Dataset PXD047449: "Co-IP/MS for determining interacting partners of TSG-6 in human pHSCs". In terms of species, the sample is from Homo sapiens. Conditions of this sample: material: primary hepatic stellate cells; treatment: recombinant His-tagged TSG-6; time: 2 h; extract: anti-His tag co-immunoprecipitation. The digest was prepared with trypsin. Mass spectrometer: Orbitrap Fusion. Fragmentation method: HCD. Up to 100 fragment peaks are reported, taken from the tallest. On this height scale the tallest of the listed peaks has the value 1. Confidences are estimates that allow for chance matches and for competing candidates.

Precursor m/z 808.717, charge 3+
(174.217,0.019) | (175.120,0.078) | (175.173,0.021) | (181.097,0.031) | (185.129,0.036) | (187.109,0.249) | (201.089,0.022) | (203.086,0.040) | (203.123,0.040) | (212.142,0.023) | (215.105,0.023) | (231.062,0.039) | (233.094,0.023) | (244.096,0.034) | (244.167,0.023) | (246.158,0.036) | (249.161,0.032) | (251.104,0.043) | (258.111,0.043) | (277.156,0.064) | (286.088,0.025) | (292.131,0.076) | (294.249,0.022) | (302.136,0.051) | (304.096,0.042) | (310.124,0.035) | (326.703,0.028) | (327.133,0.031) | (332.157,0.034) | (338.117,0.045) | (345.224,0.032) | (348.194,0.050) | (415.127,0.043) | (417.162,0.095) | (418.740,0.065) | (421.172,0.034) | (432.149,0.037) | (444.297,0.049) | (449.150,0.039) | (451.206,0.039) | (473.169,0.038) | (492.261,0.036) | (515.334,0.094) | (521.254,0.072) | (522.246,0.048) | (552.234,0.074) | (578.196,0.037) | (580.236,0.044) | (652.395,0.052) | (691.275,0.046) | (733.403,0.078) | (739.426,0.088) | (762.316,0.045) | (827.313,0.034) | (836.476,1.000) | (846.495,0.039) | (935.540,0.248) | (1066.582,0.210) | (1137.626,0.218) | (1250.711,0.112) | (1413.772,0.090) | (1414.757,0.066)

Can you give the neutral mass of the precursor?
By the relation M = (m/z − 1.00728) × 3, M is 2423.129 Da.

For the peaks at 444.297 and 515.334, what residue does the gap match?
Gap of 71.037 observed, consistent with residue mass 71.037 for alanine (A).

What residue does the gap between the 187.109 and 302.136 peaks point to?
The match is aspartate (D): gap 115.027, residue mass 115.027.

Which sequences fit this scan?
#1 SVDDYQEC[Propionamide]YLAMVPSHAVVAR - firm

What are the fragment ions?
y1: 175.120
internal LA: 185.129
b2: 187.109
internal AM: 203.086
internal VD: 215.105
internal DD: 231.062
y2: 246.158
internal YL-28: 249.161
internal QE: 258.111
internal YL: 277.156
internal EC[Propionamide]-18: 286.088
internal YQ: 292.131
b3: 302.136
internal EC[Propionamide]: 304.096
internal C[Propionamide]Y-28: 310.124
y6^2+: 326.703
internal C[Propionamide]Y: 338.117
y3: 345.224
internal YLA: 348.194
b4: 417.162
y8^2+: 418.740
internal YQE: 421.172
y4: 444.297
internal C[Propionamide]YL: 451.206
internal PSHAV: 492.261
y5: 515.334
a5: 552.234
b5: 580.236
y6: 652.395
y7: 739.426
y8: 836.476
y9: 935.540
y10: 1066.582
y11: 1137.626
y12: 1250.711
y13: 1413.772

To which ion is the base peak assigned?
m/z 836.476: y8, the last 8 residues (PSHAVVAR), charge 1+.

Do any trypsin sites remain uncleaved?
None were missed.